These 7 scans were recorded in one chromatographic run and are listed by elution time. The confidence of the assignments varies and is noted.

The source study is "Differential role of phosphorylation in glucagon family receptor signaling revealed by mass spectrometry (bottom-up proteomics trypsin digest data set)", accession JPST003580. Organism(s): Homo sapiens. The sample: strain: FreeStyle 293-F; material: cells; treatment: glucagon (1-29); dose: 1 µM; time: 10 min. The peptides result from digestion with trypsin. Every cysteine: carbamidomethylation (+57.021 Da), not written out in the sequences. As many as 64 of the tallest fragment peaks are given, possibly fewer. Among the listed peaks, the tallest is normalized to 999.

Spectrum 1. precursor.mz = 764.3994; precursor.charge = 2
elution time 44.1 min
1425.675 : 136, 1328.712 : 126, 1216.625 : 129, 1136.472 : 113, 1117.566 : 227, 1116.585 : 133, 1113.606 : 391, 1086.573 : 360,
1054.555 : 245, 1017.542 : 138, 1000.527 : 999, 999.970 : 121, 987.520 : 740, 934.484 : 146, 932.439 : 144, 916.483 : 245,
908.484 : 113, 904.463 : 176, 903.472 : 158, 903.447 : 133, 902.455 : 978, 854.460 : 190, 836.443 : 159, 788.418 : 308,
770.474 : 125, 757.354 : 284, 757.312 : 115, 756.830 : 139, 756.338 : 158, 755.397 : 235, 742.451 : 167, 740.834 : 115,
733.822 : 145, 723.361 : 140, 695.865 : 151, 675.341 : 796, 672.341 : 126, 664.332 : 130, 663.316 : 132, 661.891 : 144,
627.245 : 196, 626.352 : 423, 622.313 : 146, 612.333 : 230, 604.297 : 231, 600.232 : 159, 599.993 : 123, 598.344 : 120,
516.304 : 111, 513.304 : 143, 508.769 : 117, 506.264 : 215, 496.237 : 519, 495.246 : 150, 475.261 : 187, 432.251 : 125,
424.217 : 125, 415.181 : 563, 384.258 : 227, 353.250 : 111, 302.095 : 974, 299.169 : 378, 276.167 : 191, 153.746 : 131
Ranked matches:
* QALEALPQLSSGADK (confidence 60%)
Fragment ions:
1425.675 : 136 (?), 1328.712 : 126 (y13), 1216.625 : 129 (?), 1136.472 : 113 (?), 1117.566 : 227 (?), 1116.585 : 133 (?), 1113.606 : 391 (?), 1086.573 : 360 (y11),
1054.555 : 245 (?), 1017.542 : 138 (?), 1000.527 : 999 (?), 999.970 : 121 (?), 987.520 : 740 (?), 934.484 : 146 (?), 932.439 : 144 (?), 916.483 : 245 (?),
908.484 : 113 (?), 904.463 : 176 (?), 903.472 : 158 (?), 903.447 : 133 (?), 902.455 : 978 (y9), 854.460 : 190 (?), 836.443 : 159 (?), 788.418 : 308 (?),
770.474 : 125 (?), 757.354 : 284 (?), 757.312 : 115 (?), 756.830 : 139 (?), 756.338 : 158 (?), 755.397 : 235 (precursor-H2O++), 742.451 : 167 (?), 740.834 : 115 (?),
733.822 : 145 (?), 723.361 : 140 (?), 695.865 : 151 (?), 675.341 : 796 (?), 672.341 : 126 (?), 664.332 : 130 (?), 663.316 : 132 (?), 661.891 : 144 (?),
627.245 : 196 (?), 626.352 : 423 (b6), 622.313 : 146 (?), 612.333 : 230 (?), 604.297 : 231 (?), 600.232 : 159 (?), 599.993 : 123 (?), 598.344 : 120 (?),
516.304 : 111 (?), 513.304 : 143 (?), 508.769 : 117 (?), 506.264 : 215 (?), 496.237 : 519 (b5-NH3), 495.246 : 150 (?), 475.261 : 187 (?), 432.251 : 125 (?),
424.217 : 125 (b4-H2O), 415.181 : 563 (?), 384.258 : 227 (?), 353.250 : 111 (?), 302.095 : 974 (?), 299.169 : 378 (?), 276.167 : 191 (?), 153.746 : 131 (?)

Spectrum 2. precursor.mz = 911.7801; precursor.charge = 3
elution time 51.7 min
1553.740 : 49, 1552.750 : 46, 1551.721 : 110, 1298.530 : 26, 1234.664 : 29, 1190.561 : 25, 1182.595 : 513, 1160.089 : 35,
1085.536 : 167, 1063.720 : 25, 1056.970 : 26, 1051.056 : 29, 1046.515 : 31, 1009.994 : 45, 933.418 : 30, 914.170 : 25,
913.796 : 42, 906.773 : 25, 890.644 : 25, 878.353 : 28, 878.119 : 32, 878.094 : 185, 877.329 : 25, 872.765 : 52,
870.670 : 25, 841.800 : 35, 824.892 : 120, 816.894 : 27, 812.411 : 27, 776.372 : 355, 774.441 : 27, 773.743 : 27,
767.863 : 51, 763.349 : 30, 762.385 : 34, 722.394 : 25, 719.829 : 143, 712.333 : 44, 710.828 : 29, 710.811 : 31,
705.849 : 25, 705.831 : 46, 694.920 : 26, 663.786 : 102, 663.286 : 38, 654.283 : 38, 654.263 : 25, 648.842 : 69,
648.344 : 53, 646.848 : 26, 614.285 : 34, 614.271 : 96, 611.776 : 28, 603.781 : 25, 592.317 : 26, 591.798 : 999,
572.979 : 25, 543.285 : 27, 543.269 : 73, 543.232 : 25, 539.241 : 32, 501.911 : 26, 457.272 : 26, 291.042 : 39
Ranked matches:
* LYGDQCHHNLSLLPPPTELVCNR (confidence 60%)
Fragment ions:
1553.740 : 49 (?), 1552.750 : 46 (?), 1551.721 : 110 (b13), 1298.530 : 26 (?), 1234.664 : 29 (?), 1190.561 : 25 (?), 1182.595 : 513 (y10), 1160.089 : 35 (?),
1085.536 : 167 (y9), 1063.720 : 25 (?), 1056.970 : 26 (?), 1051.056 : 29 (?), 1046.515 : 31 (?), 1009.994 : 45 (?), 933.418 : 30 (?), 914.170 : 25 (?),
913.796 : 42 (?), 906.773 : 25 (?), 890.644 : 25 (?), 878.353 : 28 (?), 878.119 : 32 (?), 878.094 : 185 (?), 877.329 : 25 (?), 872.765 : 52 (?),
870.670 : 25 (?), 841.800 : 35 (?), 824.892 : 120 (b14++), 816.894 : 27 (?), 812.411 : 27 (?), 776.372 : 355 (b13++), 774.441 : 27 (?), 773.743 : 27 (?),
767.863 : 51 (b13-NH3++), 763.349 : 30 (?), 762.385 : 34 (?), 722.394 : 25 (?), 719.829 : 143 (b12++), 712.333 : 44 (?), 710.828 : 29 (b12-H2O++), 710.811 : 31 (?),
705.849 : 25 (?), 705.831 : 46 (?), 694.920 : 26 (?), 663.786 : 102 (?), 663.286 : 38 (b11++), 654.283 : 38 (b11-H2O++), 654.263 : 25 (?), 648.842 : 69 (y11++ M+1),
648.344 : 53 (y11++), 646.848 : 26 (?), 614.285 : 34 (?), 614.271 : 96 (?), 611.776 : 28 (?), 603.781 : 25 (?), 592.317 : 26 (?), 591.798 : 999 (y10++),
572.979 : 25 (?), 543.285 : 27 (?), 543.269 : 73 (y9++), 543.232 : 25 (?), 539.241 : 32 (?), 501.911 : 26 (?), 457.272 : 26 (?), 291.042 : 39 (?)

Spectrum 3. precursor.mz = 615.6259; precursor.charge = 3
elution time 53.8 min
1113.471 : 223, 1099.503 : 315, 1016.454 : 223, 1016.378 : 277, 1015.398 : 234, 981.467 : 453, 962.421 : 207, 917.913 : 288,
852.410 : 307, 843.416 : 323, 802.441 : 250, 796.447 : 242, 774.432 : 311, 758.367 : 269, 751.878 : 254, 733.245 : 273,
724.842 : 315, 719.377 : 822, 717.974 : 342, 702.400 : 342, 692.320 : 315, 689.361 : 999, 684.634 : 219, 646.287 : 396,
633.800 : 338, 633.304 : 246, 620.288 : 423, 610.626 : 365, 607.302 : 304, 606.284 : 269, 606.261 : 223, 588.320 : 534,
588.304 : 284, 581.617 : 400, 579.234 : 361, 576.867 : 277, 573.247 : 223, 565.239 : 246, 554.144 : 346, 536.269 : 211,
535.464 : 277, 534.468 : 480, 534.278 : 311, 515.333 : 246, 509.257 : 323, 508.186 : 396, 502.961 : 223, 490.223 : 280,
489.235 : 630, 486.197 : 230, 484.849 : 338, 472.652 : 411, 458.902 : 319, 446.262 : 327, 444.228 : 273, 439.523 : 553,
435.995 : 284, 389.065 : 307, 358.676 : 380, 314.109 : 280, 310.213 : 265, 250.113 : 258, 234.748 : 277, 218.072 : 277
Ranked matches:
* CGILHPGEDFLCLEGK (confidence 90%)
Monoisotopic mass: 1843.8597 Da
Fragment ions:
1113.471 : 223 (?), 1099.503 : 315 (?), 1016.454 : 223 (?), 1016.378 : 277 (?), 1015.398 : 234 (?), 981.467 : 453 (y8), 962.421 : 207 (?), 917.913 : 288 (?),
852.410 : 307 (?), 843.416 : 323 (?), 802.441 : 250 (?), 796.447 : 242 (?), 774.432 : 311 (?), 758.367 : 269 (?), 751.878 : 254 (?), 733.245 : 273 (?),
724.842 : 315 (?), 719.377 : 822 (y6), 717.974 : 342 (?), 702.400 : 342 (?), 692.320 : 315 (y12-H2O++), 689.361 : 999 (?), 684.634 : 219 (?), 646.287 : 396 (?),
633.800 : 338 (?), 633.304 : 246 (?), 620.288 : 423 (b11++), 610.626 : 365 (?), 607.302 : 304 (?), 606.284 : 269 (y5), 606.261 : 223 (?), 588.320 : 534 (?),
588.304 : 284 (?), 581.617 : 400 (?), 579.234 : 361 (?), 576.867 : 277 (?), 573.247 : 223 (?), 565.239 : 246 (?), 554.144 : 346 (?), 536.269 : 211 (?),
535.464 : 277 (?), 534.468 : 480 (?), 534.278 : 311 (?), 515.333 : 246 (?), 509.257 : 323 (?), 508.186 : 396 (?), 502.961 : 223 (?), 490.223 : 280 (b9++),
489.235 : 630 (?), 486.197 : 230 (?), 484.849 : 338 (?), 472.652 : 411 (?), 458.902 : 319 (?), 446.262 : 327 (y4), 444.228 : 273 (b4), 439.523 : 553 (?),
435.995 : 284 (?), 389.065 : 307 (?), 358.676 : 380 (?), 314.109 : 280 (?), 310.213 : 265 (?), 250.113 : 258 (?), 234.748 : 277 (?), 218.072 : 277 (?)

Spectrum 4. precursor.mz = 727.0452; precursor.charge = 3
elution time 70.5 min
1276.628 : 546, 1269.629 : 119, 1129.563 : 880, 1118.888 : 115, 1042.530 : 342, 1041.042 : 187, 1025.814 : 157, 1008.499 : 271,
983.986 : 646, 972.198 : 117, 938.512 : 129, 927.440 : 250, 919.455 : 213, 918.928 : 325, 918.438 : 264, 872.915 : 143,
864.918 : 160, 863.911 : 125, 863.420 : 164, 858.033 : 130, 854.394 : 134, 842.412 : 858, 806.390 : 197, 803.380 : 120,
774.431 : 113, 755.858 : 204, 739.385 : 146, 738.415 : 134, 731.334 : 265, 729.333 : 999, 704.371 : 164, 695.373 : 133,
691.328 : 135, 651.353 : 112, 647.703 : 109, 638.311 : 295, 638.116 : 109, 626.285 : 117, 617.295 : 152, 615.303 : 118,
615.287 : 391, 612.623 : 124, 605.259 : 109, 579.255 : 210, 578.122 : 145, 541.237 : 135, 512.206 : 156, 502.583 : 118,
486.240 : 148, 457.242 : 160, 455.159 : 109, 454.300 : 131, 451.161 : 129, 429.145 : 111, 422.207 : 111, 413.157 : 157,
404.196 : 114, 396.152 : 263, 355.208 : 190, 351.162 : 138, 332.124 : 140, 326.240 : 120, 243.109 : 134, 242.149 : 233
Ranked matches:
* VLLQNTSFFSSLLNEMAHK (confidence 99%)
Monoisotopic mass: 2178.1143 Da
Fragment ions:
1276.628 : 546 (y11), 1269.629 : 119 (?), 1129.563 : 880 (y10), 1118.888 : 115 (?), 1042.530 : 342 (y9), 1041.042 : 187 (?), 1025.814 : 157 (?), 1008.499 : 271 (b18-NH3++),
983.986 : 646 (y17++), 972.198 : 117 (?), 938.512 : 129 (?), 927.440 : 250 (y16++), 919.455 : 213 (?), 918.928 : 325 (y16-NH3++), 918.438 : 264 (y16-H2O++), 872.915 : 143 (?),
864.918 : 160 (?), 863.911 : 125 (?), 863.420 : 164 (y15++), 858.033 : 130 (?), 854.394 : 134 (y15-H2O++), 842.412 : 858 (y7), 806.390 : 197 (y14++), 803.380 : 120 (?),
774.431 : 113 (?), 755.858 : 204 (y13++), 739.385 : 146 (b7-NH3), 738.415 : 134 (b7-H2O), 731.334 : 265 (?), 729.333 : 999 (y6), 704.371 : 164 (?), 695.373 : 133 (?),
691.328 : 135 (?), 651.353 : 112 (?), 647.703 : 109 (?), 638.311 : 295 (?), 638.116 : 109 (?), 626.285 : 117 (?), 617.295 : 152 (?), 615.303 : 118 (?),
615.287 : 391 (y5), 612.623 : 124 (?), 605.259 : 109 (?), 579.255 : 210 (?), 578.122 : 145 (?), 541.237 : 135 (?), 512.206 : 156 (?), 502.583 : 118 (?),
486.240 : 148 (y4), 457.242 : 160 (?), 455.159 : 109 (?), 454.300 : 131 (b4), 451.161 : 129 (?), 429.145 : 111 (?), 422.207 : 111 (?), 413.157 : 157 (?),
404.196 : 114 (?), 396.152 : 263 (?), 355.208 : 190 (y3), 351.162 : 138 (?), 332.124 : 140 (int(EMA)), 326.240 : 120 (b3), 243.109 : 134 (int(QN)), 242.149 : 233 (int(LQ))

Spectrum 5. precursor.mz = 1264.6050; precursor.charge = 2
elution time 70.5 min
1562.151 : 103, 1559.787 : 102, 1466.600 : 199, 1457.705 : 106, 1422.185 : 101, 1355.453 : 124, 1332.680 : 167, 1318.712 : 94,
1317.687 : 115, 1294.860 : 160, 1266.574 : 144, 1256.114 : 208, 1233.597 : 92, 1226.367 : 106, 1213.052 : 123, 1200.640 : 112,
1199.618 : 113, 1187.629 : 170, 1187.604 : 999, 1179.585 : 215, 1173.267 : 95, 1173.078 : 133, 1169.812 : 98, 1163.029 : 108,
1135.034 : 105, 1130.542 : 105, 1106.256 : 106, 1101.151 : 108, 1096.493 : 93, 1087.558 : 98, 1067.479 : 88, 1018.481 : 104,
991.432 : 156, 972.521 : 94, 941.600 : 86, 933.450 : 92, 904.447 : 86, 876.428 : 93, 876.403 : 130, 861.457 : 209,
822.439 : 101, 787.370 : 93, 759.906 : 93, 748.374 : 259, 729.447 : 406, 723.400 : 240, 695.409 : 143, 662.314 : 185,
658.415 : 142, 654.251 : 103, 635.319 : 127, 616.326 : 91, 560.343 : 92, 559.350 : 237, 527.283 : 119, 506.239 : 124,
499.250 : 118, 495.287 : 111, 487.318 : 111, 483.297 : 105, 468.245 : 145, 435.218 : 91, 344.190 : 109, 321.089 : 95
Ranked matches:
* LASGFGEDVDGYCDTIVAVAEVIK (confidence 90%)
Monoisotopic mass: 2527.2152 Da
Fragment ions:
1562.151 : 103 (?), 1559.787 : 102 (?), 1466.600 : 199 (?), 1457.705 : 106 (?), 1422.185 : 101 (?), 1355.453 : 124 (?), 1332.680 : 167 (?), 1318.712 : 94 (?),
1317.687 : 115 (y12), 1294.860 : 160 (?), 1266.574 : 144 (?), 1256.114 : 208 (precursor-NH3++), 1233.597 : 92 (?), 1226.367 : 106 (?), 1213.052 : 123 (?), 1200.640 : 112 (?),
1199.618 : 113 (?), 1187.629 : 170 (?), 1187.604 : 999 (?), 1179.585 : 215 (?), 1173.267 : 95 (?), 1173.078 : 133 (?), 1169.812 : 98 (?), 1163.029 : 108 (?),
1135.034 : 105 (?), 1130.542 : 105 (?), 1106.256 : 106 (?), 1101.151 : 108 (?), 1096.493 : 93 (?), 1087.558 : 98 (?), 1067.479 : 88 (?), 1018.481 : 104 (y19-NH3++),
991.432 : 156 (b10), 972.521 : 94 (?), 941.600 : 86 (y9), 933.450 : 92 (?), 904.447 : 86 (?), 876.428 : 93 (?), 876.403 : 130 (b9), 861.457 : 209 (?),
822.439 : 101 (?), 787.370 : 93 (?), 759.906 : 93 (?), 748.374 : 259 (?), 729.447 : 406 (y7), 723.400 : 240 (?), 695.409 : 143 (?), 662.314 : 185 (b7),
658.415 : 142 (y6), 654.251 : 103 (?), 635.319 : 127 (?), 616.326 : 91 (?), 560.343 : 92 (?), 559.350 : 237 (y5), 527.283 : 119 (?), 506.239 : 124 (?),
499.250 : 118 (?), 495.287 : 111 (?), 487.318 : 111 (?), 483.297 : 105 (?), 468.245 : 145 (?), 435.218 : 91 (?), 344.190 : 109 (?), 321.089 : 95 (?)

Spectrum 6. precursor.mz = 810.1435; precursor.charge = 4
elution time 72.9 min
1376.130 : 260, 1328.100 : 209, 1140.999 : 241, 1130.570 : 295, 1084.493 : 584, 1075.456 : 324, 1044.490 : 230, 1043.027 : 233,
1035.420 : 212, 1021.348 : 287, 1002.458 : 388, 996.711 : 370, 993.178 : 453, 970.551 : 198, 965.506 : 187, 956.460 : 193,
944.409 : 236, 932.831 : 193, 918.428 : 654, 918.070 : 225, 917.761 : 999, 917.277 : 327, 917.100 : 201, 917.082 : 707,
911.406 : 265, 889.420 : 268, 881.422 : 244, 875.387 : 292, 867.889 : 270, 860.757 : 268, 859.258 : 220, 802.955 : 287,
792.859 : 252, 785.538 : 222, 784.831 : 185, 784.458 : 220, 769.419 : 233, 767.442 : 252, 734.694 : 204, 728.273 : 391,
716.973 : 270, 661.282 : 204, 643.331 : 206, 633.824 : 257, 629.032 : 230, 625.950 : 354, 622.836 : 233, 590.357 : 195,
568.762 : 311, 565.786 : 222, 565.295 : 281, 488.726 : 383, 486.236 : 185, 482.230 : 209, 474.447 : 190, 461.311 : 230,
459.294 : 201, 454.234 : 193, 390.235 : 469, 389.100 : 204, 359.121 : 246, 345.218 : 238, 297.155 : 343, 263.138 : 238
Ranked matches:
* LLYVPPTWTYECDEDLIHFLYDHLGK (confidence 60%)
Fragment ions:
1376.130 : 260 (?), 1328.100 : 209 (?), 1140.999 : 241 (?), 1130.570 : 295 (?), 1084.493 : 584 (?), 1075.456 : 324 (?), 1044.490 : 230 (?), 1043.027 : 233 (?),
1035.420 : 212 (?), 1021.348 : 287 (?), 1002.458 : 388 (y16++), 996.711 : 370 (?), 993.178 : 453 (?), 970.551 : 198 (b8), 965.506 : 187 (?), 956.460 : 193 (?),
944.409 : 236 (?), 932.831 : 193 (?), 918.428 : 654 (?), 918.070 : 225 (?), 917.761 : 999 (?), 917.277 : 327 (?), 917.100 : 201 (y22+++), 917.082 : 707 (?),
911.406 : 265 (?), 889.420 : 268 (?), 881.422 : 244 (?), 875.387 : 292 (?), 867.889 : 270 (?), 860.757 : 268 (?), 859.258 : 220 (?), 802.955 : 287 (?),
792.859 : 252 (?), 785.538 : 222 (?), 784.831 : 185 (?), 784.458 : 220 (b7), 769.419 : 233 (?), 767.442 : 252 (?), 734.694 : 204 (?), 728.273 : 391 (?),
716.973 : 270 (?), 661.282 : 204 (?), 643.331 : 206 (?), 633.824 : 257 (?), 629.032 : 230 (?), 625.950 : 354 (?), 622.836 : 233 (?), 590.357 : 195 (?),
568.762 : 311 (?), 565.786 : 222 (?), 565.295 : 281 (y9++), 488.726 : 383 (?), 486.236 : 185 (?), 482.230 : 209 (?), 474.447 : 190 (?), 461.311 : 230 (?),
459.294 : 201 (?), 454.234 : 193 (?), 390.235 : 469 (b3), 389.100 : 204 (?), 359.121 : 246 (?), 345.218 : 238 (?), 297.155 : 343 (?), 263.138 : 238 (?)

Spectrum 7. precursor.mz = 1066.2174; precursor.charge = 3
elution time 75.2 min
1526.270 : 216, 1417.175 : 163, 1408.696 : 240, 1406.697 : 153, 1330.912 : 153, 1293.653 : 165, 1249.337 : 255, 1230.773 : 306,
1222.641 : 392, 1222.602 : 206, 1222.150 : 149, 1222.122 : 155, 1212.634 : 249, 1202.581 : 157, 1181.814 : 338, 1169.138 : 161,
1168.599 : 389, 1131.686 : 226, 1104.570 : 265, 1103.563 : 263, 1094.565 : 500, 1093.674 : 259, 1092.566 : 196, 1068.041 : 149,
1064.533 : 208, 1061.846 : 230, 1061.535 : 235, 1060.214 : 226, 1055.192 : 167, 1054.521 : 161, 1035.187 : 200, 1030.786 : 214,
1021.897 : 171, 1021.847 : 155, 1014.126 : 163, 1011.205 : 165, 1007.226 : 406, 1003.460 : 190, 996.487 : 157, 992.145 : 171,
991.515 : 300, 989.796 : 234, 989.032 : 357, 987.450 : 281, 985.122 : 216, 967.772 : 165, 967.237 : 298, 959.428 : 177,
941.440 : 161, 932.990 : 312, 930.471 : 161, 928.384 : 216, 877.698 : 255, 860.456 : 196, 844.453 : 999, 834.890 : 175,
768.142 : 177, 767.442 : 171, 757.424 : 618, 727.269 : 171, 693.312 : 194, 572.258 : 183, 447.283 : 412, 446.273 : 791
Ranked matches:
* DLAIHILELLCEIVSANAETFSPDVWIK (confidence 90%)
Monoisotopic mass: 3195.6526 Da
Fragment ions:
1526.270 : 216 (?), 1417.175 : 163 (?), 1408.696 : 240 (?), 1406.697 : 153 (y12), 1330.912 : 153 (?), 1293.653 : 165 (?), 1249.337 : 255 (?), 1230.773 : 306 (?),
1222.641 : 392 (?), 1222.602 : 206 (?), 1222.150 : 149 (?), 1222.122 : 155 (?), 1212.634 : 249 (?), 1202.581 : 157 (y21-NH3++), 1181.814 : 338 (?), 1169.138 : 161 (?),
1168.599 : 389 (b21-NH3++), 1131.686 : 226 (b10), 1104.570 : 265 (?), 1103.563 : 263 (b20++), 1094.565 : 500 (b20-H2O++), 1093.674 : 259 (?), 1092.566 : 196 (y9), 1068.041 : 149 (?),
1064.533 : 208 (?), 1061.846 : 230 (?), 1061.535 : 235 (?), 1060.214 : 226 (precursor-H2O+++), 1055.192 : 167 (?), 1054.521 : 161 (?), 1035.187 : 200 (?), 1030.786 : 214 (?),
1021.897 : 171 (?), 1021.847 : 155 (?), 1014.126 : 163 (?), 1011.205 : 165 (?), 1007.226 : 406 (?), 1003.460 : 190 (?), 996.487 : 157 (?), 992.145 : 171 (?),
991.515 : 300 (y8), 989.796 : 234 (?), 989.032 : 357 (?), 987.450 : 281 (?), 985.122 : 216 (?), 967.772 : 165 (?), 967.237 : 298 (?), 959.428 : 177 (?),
941.440 : 161 (?), 932.990 : 312 (?), 930.471 : 161 (?), 928.384 : 216 (?), 877.698 : 255 (?), 860.456 : 196 (b15++), 844.453 : 999 (y7), 834.890 : 175 (?),
768.142 : 177 (?), 767.442 : 171 (?), 757.424 : 618 (y6), 727.269 : 171 (?), 693.312 : 194 (?), 572.258 : 183 (?), 447.283 : 412 (?), 446.273 : 791 (y3)